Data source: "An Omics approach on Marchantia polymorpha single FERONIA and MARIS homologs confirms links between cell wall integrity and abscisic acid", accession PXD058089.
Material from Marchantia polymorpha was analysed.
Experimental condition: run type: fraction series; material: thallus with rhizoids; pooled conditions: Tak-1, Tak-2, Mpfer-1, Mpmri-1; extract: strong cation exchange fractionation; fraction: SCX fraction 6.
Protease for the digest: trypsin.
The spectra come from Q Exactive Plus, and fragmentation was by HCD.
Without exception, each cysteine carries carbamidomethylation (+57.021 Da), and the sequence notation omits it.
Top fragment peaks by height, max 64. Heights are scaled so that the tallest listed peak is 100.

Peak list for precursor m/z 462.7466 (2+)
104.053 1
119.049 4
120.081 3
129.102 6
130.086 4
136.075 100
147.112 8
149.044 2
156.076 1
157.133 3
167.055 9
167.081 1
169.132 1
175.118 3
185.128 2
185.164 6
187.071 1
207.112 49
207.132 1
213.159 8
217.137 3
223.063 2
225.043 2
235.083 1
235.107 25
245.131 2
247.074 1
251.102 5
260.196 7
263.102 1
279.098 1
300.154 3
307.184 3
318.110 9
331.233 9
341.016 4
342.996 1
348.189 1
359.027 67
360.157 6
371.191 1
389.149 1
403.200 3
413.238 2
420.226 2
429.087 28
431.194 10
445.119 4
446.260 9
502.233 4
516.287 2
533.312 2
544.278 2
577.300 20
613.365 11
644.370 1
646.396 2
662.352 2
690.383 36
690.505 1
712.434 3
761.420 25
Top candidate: YAIMDALK
Match probability: 99%
PTMs: none | Formula: C42H69N9O12S | Calculated mass: 923.4786 Da | Error: +0.0 ppm | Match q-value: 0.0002 | Measured neutral mass: 923.479 Da | Stretches of unproven order: none
Marked peaks: 104.053 M immonium, 129.102 y1-H2O, 130.086 y1-NH3, 136.075 Y immonium, 147.112 y1, 157.133 int. AI-CO, 185.128 int. AI, 187.071 int. DA, 207.112 a2, 217.137 int. IM-CO, 235.107 b2, 245.131 int. IM, 247.074 int. MD, 260.196 y2, 300.154 int. DAL, 318.110 int. MDA, 331.233 y3, 348.189 b3, 360.157 int. IMD, 431.194 int. AIMD, 446.260 y4, 577.300 y5, 690.383 y6, 761.420 y7